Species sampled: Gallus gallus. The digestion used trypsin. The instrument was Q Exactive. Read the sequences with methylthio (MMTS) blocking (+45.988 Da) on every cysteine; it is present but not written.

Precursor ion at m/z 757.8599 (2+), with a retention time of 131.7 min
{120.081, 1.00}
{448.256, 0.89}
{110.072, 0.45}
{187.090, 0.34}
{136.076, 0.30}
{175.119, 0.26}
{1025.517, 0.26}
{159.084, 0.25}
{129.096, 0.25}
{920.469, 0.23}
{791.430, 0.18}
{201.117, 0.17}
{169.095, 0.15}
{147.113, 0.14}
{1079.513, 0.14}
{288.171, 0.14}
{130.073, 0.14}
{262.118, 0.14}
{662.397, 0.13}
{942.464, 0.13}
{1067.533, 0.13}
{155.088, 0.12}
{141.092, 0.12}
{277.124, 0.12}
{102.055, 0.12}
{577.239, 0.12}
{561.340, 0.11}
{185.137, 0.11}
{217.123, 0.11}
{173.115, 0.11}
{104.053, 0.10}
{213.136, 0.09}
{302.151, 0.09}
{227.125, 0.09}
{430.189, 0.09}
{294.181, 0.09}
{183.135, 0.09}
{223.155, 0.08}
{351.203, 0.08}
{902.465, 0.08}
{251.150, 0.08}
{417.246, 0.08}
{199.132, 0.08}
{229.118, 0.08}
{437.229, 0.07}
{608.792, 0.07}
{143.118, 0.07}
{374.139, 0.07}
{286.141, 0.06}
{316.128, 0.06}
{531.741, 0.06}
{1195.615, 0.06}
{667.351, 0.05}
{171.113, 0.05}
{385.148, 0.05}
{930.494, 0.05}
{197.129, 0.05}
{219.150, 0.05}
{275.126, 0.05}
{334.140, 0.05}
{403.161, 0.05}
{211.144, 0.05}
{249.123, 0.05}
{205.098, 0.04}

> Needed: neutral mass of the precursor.
Mass (neutral) 1513.705 Da, computed as (m/z − 1.00728) × 2.

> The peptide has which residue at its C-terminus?
That is lysine (K).

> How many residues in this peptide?
Length: 13 residues.

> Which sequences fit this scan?
  EGFNFEETLPGFK, 99%

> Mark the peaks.
imm. F at 120.081, y4 at 448.256, y8 at 920.469, y7 at 791.430, y1 at 147.113, y9 at 1067.533, a1 at 102.055, b5-18 at 577.239, y5 at 561.340, internal PGF at 302.151, y2 at 294.181, y3 at 351.203, y8-18 at 902.465, b3-18 at 316.128, b3 at 334.140

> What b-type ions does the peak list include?
b3.

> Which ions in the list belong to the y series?
y1, y2, y3, y4, y5, y7, y8 and y9.

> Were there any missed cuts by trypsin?
Zero missed sites.

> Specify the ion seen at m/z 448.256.
At m/z 448.256 the ion is y4, which denotes the last 4 residues (PGFK), charge 1+.